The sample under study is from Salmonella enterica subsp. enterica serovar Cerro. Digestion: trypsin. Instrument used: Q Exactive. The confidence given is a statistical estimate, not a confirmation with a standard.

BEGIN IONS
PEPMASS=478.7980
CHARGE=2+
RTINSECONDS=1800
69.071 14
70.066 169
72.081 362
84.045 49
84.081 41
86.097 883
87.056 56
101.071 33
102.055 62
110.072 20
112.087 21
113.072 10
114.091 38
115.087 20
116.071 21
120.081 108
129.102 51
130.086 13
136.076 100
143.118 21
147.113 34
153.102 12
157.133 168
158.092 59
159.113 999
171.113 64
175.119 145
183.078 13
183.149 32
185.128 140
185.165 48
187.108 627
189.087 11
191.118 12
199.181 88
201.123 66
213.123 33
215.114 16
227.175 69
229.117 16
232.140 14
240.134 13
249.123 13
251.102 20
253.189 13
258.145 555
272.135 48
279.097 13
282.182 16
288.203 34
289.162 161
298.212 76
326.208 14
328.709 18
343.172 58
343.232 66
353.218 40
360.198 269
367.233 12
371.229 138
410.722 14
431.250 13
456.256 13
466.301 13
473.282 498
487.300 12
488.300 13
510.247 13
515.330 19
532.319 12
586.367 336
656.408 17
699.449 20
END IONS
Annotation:
175.119,y1
232.140,y2
289.162,y3
360.198,y4
473.282,y5
586.367,y6
699.449,y7
187.108,b2
258.145,b3
371.229,b4
158.092,y1-NH3
215.114,y2-NH3
272.135,y3-NH3
343.172,y4-NH3
456.256,y5-NH3
240.134,b3-H2O
353.218,b4-H2O
466.301,b5-H2O
159.113,a2
343.232,a4
143.118,internal VA-CO
157.133,internal AL-CO
171.113,internal VA
185.128,internal AL
199.181,internal LI-CO
227.175,internal LI
298.212,internal ALI
72.081,imm(V)
86.097,imm(L/I)
112.087,imm(R-NH3)
ID: SVALILAGGR
P(correct): 0.99
Lower-ranked matches: nothing close
Modified residues: none
Chemical formula: C42H77N13O12
Calculated monoisotopic mass: 955.5815 Da
Mass error: -0.0 ppm
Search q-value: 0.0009